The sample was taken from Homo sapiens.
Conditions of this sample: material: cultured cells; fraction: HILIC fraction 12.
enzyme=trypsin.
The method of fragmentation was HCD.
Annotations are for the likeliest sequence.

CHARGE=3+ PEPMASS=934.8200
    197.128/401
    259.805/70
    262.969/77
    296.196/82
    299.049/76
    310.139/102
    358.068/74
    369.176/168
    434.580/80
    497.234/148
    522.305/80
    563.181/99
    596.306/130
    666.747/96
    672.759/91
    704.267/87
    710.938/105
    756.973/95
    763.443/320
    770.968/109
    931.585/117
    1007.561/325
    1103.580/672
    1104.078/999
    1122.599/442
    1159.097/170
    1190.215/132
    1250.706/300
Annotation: 522.31 y(4), 763.44 y(6) +LQ, 1007.56 y(8) +MI, 1122.60 y(9) +D, 1250.71 y(10) +K, 1103.58 y(18) 2+, 197.13 b(2) +VP, 296.20 b(3) +V, 596.31 b(6) +GDQ, 1159.10 y(19)-NH3 2+, 310.14 internal PPD, 369.18 internal PVGD, 497.23 internal PVGDQ, 1104.08 y(18) 2+ isotope
Call: VPVGDQPPDIEYQIKDMILQFISR at M+1
P(correct): 60%
Close rivals: VPVGDQPPDIEYQ(+0.98)IKDMILQFISR (25%)
The 1 Da shift has two readings: isotope or deamidation.
Observed mass: 2801.438 Da (M+1 peak)